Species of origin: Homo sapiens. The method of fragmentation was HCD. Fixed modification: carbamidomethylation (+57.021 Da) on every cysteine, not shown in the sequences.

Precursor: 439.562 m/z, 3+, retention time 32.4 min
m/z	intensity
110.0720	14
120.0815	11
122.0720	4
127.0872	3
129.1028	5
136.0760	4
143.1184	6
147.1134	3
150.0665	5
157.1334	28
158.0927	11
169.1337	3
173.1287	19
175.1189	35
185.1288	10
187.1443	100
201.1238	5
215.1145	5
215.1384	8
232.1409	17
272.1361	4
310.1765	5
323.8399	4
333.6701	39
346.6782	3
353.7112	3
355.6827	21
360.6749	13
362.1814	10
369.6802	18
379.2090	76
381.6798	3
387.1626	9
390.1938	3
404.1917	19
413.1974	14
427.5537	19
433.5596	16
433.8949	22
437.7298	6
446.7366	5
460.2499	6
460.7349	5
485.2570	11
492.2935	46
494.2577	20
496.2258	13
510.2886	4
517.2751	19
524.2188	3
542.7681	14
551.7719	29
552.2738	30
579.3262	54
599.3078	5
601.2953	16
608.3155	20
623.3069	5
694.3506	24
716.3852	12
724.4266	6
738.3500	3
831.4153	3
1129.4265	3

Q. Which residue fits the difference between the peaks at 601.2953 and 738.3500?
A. The residue mass of histidine (H) is 137.0589, which matches the gap of 137.0547.

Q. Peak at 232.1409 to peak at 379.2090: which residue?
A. The difference is 147.0681, which corresponds to phenylalanine (F), residue mass 147.0684.

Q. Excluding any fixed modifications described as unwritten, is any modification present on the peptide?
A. No modifications to list.

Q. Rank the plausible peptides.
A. TLDRDHSLFGR (firm)

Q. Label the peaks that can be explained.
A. {"110.0720": "Imm-H", "120.0815": "Imm-F", "158.0927": "y1-NH3", "173.1287": "SL-CO internal", "175.1189": "y1", "187.1443": "a2", "201.1238": "SL internal", "215.1145": "y2-NH3", "215.1384": "b2", "232.1409": "y2", "272.1361": "DR internal", "360.6749": "b6-H2O²⁺", "362.1814": "y3-NH3", "369.6802": "b6²⁺", "379.2090": "y3", "387.1626": "DRD internal", "404.1917": "b7-H2O²⁺", "413.1974": "b7²⁺", "433.5596": "parent-H2O³⁺", "433.8949": "parent-H2O³⁺ M+1", "460.7349": "b8-H2O²⁺", "485.2570": "y8-H2O²⁺", "492.2935": "y4", "494.2577": "y8²⁺", "496.2258": "RDHS internal", "524.2188": "DRDH internal", "542.7681": "y9-H2O²⁺", "551.7719": "y9²⁺", "552.2738": "y9²⁺ M+1", "579.3262": "y5", "599.3078": "y10-H2O²⁺", "601.2953": "b5", "608.3155": "y10²⁺", "716.3852": "y6", "738.3500": "b6", "831.4153": "y7"}

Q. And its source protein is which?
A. Protein Wnt-2 (WNT2, P09544), residues 89 to 99.

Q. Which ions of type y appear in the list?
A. y1, y2, y3, y4, y5, y6, y7, y8, y9 and y10.

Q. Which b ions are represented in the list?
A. b2, b5, b6 and b7.

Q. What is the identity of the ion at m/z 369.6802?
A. m/z 369.6802, ion b6²⁺, the first 6 residues (TLDRDH), charge 2+.